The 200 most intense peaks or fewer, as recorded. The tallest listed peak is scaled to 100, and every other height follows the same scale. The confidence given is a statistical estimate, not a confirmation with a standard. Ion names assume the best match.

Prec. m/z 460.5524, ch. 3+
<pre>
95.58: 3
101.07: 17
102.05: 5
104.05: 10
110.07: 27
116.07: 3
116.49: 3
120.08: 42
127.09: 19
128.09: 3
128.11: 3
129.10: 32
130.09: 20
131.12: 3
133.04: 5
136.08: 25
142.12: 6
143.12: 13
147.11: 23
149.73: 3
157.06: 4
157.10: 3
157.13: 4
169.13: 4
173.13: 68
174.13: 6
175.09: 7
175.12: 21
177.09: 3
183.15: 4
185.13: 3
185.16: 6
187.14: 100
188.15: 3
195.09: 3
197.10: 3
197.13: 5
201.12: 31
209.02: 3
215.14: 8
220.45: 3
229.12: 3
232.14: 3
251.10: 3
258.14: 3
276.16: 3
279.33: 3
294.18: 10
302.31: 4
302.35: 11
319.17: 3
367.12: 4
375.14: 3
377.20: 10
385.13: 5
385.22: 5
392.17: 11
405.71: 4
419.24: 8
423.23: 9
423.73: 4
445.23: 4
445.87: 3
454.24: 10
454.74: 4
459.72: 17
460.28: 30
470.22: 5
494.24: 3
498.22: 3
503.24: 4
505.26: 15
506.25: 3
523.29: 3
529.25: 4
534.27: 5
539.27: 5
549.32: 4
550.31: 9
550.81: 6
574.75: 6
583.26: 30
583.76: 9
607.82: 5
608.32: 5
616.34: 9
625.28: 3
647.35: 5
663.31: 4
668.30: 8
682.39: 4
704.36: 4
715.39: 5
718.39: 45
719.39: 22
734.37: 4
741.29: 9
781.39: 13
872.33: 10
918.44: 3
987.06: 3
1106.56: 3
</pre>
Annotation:
- 147.11: y1 +K
- 294.18: y2 +F
- 539.27: y4 +NM
- 668.30: y5 +E
- 781.39: y6 +I
- 918.44: y7 +H
- 503.24: y8++ +S
- 583.26: y9++ +C(+57.02)
- 215.14: b2 +TI
- 129.10: y1-H2O
- 130.09: y1-NH3
- 494.24: y8-H2O++
- 574.75: y9-NH3++
- 197.13: b2-H2O
- 187.14: a2
- 367.12: int C(+57.02)SH-H2O
- 385.13: int C(+57.02)SH
- 102.05: E immonium
- 104.05: M immonium
- 110.07: H immonium
- 120.08: F immonium
- 133.04: C(cam) immonium
- 188.15: a2 isotope
- 583.76: y9++ isotope
ID: TIC(+57.02)SHIENMFK
Estimated probability: 99%
Competing matches: none
Elemental formula: C59H94N16O18S2; Theoretical neutral mass: 1378.6373 Da; Precursor mass error: -1.4 ppm; Backbone bonds with an ion: 8 of 10; Precursor neutral mass: 1378.635 Da; Order not shown by the fragments: T1-I2, N8-M9
Probably co-isolated: TVALDMLR, charge 2, m/z 459.76; its peaks: y1 175.12, b2 201.12, y3 419.24, y4 534.27, y5 647.35, y6 718.39

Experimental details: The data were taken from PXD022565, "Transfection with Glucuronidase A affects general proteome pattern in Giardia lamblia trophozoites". Sample: Giardia duodenalis assemblage B. Recorded for this sample: strain: WBC6; material: trophozoites; genotype: wild type (untransfected); medium: modified TYI-S-33. Protease: trypsin. Data were collected with HCD fragmentation on Q Exactive HF.